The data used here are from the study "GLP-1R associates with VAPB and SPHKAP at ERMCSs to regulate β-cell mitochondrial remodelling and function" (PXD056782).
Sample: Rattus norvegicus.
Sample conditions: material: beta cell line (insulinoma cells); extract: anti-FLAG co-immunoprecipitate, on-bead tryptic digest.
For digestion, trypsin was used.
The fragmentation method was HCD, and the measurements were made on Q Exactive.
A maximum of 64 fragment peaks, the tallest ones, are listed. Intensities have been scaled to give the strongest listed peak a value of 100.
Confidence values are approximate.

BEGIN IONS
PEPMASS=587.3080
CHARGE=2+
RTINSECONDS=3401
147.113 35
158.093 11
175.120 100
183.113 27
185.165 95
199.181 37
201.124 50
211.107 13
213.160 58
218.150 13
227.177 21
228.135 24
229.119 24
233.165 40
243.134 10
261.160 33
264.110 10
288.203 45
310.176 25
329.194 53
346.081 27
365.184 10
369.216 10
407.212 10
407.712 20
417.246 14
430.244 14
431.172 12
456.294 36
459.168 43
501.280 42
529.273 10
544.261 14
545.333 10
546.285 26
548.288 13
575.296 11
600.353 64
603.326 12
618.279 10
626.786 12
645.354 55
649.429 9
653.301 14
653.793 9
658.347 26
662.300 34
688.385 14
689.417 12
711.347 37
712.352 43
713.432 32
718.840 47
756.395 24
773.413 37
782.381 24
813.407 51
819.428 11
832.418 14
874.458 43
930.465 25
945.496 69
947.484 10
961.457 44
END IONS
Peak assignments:
175.12	y_1 +R
288.20	y_2 +L
417.25	y_3 +E
546.29	y_4 +E
645.35	y_5 +V
773.41	y_6 +Q
874.46	y_7 +T
945.50	y_8 +A
229.12	b_2 +EV
158.09	y_1-NH3
756.40	y_6-NH3
211.11	b_2-H2O
201.12	a_2
Best candidate: EVATQVEELR [99%]
PTMs: none
Precursor error: -1.9 ppm
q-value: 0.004
Precursor neutral mass: 1172.601 Da
Order not fixed by the main ion series: E1-V2